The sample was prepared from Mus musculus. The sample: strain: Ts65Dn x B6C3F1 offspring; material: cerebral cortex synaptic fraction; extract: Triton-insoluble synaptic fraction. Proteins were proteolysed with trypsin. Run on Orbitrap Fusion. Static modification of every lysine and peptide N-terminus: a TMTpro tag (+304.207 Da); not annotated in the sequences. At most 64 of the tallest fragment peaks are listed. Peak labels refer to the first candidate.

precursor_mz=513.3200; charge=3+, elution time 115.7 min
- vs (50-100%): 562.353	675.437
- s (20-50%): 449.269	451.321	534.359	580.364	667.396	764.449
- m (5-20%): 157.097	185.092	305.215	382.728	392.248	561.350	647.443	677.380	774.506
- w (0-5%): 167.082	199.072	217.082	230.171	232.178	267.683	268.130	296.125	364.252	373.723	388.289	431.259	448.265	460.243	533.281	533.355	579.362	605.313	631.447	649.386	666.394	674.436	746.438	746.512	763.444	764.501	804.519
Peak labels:
ion	m/z
y1+ +K	451.321
y2+ +E	580.364
y3+ +S	667.396
y4+ +P	764.449
y4++	382.728
b1+ +S	392.248
b2+ +G	449.269
b3+ +I	562.353
b4+ +L	675.437
b5+ +V	774.506
y3-H2O+	649.386
y4-H2O+	746.438
y4-H2O++	373.723
b2-H2O+	431.259
a1+	364.252
a3+	534.359
a4+	647.443
a5+	746.512
int(PS-CO)	157.097
int(PS-H2O)	167.082
int(PS)	185.092
int(SE-H2O)	199.072
int(SE)	217.082
cleaved tag	305.215
Plausible peptides:
#1 SGILVPSEK | 99%
PTMs: only the fixed ones
Theoretical neutral mass: 1536.9372 Da
Explained intensity: 89%
Bond coverage: 8 of 8
From protein: Microtubule-associated protein 2 (Map2, P20357)
Location: 1635-1643
Observed mass: 1536.938 Da
Residues whose order the peaks leave open: none